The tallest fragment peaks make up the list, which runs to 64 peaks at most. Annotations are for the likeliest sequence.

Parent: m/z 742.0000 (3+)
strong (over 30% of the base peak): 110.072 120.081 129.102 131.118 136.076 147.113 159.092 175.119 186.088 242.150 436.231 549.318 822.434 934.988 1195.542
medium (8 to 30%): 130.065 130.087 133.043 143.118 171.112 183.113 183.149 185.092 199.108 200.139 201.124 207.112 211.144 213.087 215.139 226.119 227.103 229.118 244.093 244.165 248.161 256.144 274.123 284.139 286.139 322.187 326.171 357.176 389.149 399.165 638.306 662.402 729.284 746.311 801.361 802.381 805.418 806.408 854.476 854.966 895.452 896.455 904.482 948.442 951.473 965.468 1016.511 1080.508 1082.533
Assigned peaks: 175.119 [y1 +R], 322.187 [y2 +F], 436.231 [y3 +N], 549.318 [y4 +L], 662.402 [y5 +L], 822.434 [y6 +C(+57.02)], 951.473 [y7 +E], 1080.508 [y8 +E], 1195.542 [y9 +D], 274.123 [b2 +LC(+57.02)], 389.149 [b3 +D], 746.311 [b7], 729.284 [b7-NH3], 399.165 [internal-PWD], 120.081 [imm F], 133.043 [imm C(cam)], 159.092 [imm W]
Shortlist:
  LC(+57.02)DVSGNPWDEEC(+57.02)LLNFR 99%
Elemental formula: C95H142N26O32S2 | Protein's organism: Tenebrio molitor

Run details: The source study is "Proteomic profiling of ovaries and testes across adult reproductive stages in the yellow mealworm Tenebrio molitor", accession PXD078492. Sampled organism(s): Tenebrio molitor. Sample details: material: ovary; time: 1 days post-eclosion. Proteins were digested with trypsin. The instrument was Q Exactive HF, and the fragmentation method was HCD.